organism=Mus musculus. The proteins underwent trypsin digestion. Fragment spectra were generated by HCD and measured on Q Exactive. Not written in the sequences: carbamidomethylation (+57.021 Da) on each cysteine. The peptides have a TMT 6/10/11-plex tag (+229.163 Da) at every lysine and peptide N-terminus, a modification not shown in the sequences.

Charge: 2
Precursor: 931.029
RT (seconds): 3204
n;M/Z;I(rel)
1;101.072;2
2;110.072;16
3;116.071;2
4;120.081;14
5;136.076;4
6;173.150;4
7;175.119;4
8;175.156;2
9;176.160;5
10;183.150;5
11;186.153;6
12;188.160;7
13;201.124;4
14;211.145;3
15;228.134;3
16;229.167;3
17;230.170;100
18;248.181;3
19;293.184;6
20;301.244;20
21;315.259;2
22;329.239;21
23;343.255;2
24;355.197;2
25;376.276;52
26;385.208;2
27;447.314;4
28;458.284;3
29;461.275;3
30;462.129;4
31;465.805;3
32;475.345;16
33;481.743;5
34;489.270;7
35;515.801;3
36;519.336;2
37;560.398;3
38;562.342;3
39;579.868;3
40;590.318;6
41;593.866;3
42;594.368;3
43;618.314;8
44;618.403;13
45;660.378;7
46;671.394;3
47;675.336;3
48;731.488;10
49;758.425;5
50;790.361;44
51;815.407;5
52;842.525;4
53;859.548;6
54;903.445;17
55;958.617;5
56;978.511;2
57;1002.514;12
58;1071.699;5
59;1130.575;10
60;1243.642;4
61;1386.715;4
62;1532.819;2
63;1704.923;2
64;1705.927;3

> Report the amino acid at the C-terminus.
K, that is, lysine.

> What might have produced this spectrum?
VCEGDIVQLE(+14.02)VK
Confidence: 0.90

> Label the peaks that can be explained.
y1+: 376.276
y2+: 475.345
y3+: 618.403
y4+: 731.488
y5+: 859.548
y6+: 958.617
y7+: 1071.699
y8++: 593.866
y11+: 1532.819
b1+: 329.239
b2+: 489.270
b3+: 618.314
b4+: 675.336
b5+: 790.361
b6+: 903.445
b7+: 1002.514
b8+: 1130.575
b10+: 1386.715
y5-NH3+: 842.525
a1+: 301.244
a2+: 461.275
a3+: 590.318
int(VQ): 228.134
int(QLE(+14.02)): 385.208
int(CEGD): 462.129
Q immonium: 101.072
intact tag: 230.170
y8++ isotope: 594.368

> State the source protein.
Titin (Ttn, A2ASS6), residues 2373 to 2384.

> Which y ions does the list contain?
y1, y2, y3, y4, y5, y6, y7, y8 and y11.